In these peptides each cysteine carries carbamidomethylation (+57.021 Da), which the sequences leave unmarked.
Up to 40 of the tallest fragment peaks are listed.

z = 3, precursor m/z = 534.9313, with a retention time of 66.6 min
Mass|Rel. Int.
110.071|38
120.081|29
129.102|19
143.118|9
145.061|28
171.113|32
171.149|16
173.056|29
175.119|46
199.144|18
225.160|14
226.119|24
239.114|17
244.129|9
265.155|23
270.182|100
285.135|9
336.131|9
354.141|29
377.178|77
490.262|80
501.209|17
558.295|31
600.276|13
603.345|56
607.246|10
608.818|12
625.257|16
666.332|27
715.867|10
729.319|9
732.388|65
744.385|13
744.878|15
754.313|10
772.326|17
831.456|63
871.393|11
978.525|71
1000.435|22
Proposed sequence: N(deam)GVDTHFVELLSDR
Estimated probability: 0.98
PTMs: deamidation on N1 | Elemental formula: C69H107N19O25 | Precursor mass error: +2.2 ppm | Bonds covered: 12 of 13 | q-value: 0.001 | Species: Dehalobacter restrictus
Fragment ions:
110.07  imm. H
120.08  imm. F
145.06  a2+
173.06  b2+
175.12  y1+
239.11  int TH
244.13  a3+
285.14  int HF
336.13  int DTH-H2O
354.14  int DTH
377.18  y3+
490.26  y4+
501.21  int DTHF
558.30  y9++
603.35  y5+
607.25  b6-H2O+
608.82  y10++
625.26  b6+
666.33  y11++
715.87  y12++
732.39  y6+
744.39  y13++
754.31  b7-H2O+
772.33  b7+
831.46  y7+
871.39  b8+
978.53  y8+
1000.44  b9+

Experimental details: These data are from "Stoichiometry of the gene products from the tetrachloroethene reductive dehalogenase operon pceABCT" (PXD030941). This sample is of Dehalobacter restrictus origin. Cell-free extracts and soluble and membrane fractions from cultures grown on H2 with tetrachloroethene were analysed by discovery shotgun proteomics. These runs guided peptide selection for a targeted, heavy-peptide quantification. Proteolytic enzyme: trypsin. How were the spectra acquired? On Orbitrap Exploris 480, using HCD.